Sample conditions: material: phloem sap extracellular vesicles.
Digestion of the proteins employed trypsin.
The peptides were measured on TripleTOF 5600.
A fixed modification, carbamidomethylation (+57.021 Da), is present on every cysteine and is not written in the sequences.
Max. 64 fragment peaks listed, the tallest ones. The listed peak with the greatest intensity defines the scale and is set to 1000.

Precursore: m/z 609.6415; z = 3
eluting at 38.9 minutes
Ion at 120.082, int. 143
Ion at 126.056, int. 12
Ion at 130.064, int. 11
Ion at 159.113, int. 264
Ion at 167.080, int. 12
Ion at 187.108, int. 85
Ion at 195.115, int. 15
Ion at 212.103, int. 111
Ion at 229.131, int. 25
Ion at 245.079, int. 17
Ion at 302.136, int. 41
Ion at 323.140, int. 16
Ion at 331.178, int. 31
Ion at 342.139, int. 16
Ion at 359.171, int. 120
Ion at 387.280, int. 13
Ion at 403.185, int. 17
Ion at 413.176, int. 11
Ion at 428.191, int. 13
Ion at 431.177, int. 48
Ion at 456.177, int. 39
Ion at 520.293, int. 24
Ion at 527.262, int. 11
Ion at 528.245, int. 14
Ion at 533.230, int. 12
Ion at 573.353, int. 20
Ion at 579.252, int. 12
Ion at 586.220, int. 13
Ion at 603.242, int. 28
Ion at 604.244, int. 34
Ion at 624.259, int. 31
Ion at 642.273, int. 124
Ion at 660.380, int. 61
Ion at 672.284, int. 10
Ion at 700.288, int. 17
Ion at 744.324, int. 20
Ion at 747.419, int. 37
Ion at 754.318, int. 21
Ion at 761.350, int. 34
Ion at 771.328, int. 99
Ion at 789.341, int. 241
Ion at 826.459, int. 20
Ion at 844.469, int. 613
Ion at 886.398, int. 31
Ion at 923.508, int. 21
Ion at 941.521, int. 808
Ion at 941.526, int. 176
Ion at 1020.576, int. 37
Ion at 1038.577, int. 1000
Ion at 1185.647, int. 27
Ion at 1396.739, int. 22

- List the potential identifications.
  SVDEPNFPPPSSWLVR (99%)

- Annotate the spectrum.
  573.353 y_4, 660.380 y_5, 747.419 y_6, 844.469 y_7, 941.521 y_8, 1038.577 y_9, 1185.647 y_10, 1396.739 y_12, 187.108 b_2, 302.136 b_3, 431.177 b_4, 642.273 b_6, 789.341 b_7, 886.398 b_8, 826.459 y_7-H2O, 923.508 y_8-H2O, 1020.576 y_9-H2O, 624.259 b_6-H2O, 771.328 b_7-H2O, 159.113 a_2, 403.185 a_4, 761.350 a_7, 212.103 internal PN, 245.079 internal DE, 359.171 internal PNF, 120.082 Imm-F